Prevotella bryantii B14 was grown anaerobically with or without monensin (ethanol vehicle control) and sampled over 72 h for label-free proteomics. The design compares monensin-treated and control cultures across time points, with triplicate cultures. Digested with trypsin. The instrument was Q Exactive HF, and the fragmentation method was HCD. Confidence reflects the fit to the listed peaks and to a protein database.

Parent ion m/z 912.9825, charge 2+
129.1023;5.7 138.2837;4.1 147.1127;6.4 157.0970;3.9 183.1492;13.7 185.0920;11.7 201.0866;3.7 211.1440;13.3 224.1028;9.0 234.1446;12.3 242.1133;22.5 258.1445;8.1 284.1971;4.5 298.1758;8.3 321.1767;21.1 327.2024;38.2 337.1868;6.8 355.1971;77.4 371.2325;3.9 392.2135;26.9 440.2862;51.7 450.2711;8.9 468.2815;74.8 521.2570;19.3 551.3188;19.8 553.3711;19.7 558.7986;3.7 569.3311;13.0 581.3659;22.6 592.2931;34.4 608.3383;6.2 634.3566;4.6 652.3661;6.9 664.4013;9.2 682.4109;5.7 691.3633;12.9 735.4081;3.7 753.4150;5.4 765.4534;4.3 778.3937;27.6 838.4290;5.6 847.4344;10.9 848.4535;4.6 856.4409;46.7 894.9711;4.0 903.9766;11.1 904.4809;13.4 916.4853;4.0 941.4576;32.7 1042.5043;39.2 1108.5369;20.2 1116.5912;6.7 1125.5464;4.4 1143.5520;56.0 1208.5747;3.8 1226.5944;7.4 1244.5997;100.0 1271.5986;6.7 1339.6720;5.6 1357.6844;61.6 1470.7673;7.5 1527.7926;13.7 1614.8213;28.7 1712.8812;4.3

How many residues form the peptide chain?
It contains 18 residues.

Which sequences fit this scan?
IPSGLLTTTYSVAEASSK, probability 99%

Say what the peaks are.
1244.5997: y12+
355.1971: b4+
468.2815: b5+
1357.6844: y13+
1143.5520: y11+
440.2862: a5+
856.4409: y17++
1042.5043: y10+
327.2024: a4+
592.2931: y6+
941.4576: y9+
1614.8213: y16+
778.3937: y8+
392.2135: y4+
581.3659: b6+
242.1133: int(PSG)
321.1767: y3+
553.3711: a6+
521.2570: y5+
183.1492: a2+
1527.7926: y15+
904.4809: p-H2O++ M+1
211.1440: b2+
569.3311: int(PSGLLT)
691.3633: y7+
234.1446: y2+
185.0920: int(PS)
903.9766: p-H2O++
847.4344: y17-H2O++
664.4013: b7-H2O+
224.1028: int(PSG-H2O)
450.2711: b5-H2O+
298.1758: b3+
258.1445: int(SGL)
1470.7673: y14+
1226.5944: y12-H2O+
337.1868: b4-H2O+
1116.5912: b11-H2O+
147.1127: y1+
682.4109: b7+
129.1023: y1-H2O+
1339.6720: y13-H2O+
284.1971: int(GLL)
1125.5464: y11-H2O+
765.4534: b8-H2O+
157.0970: int(PS-CO)
201.0866: int(AE)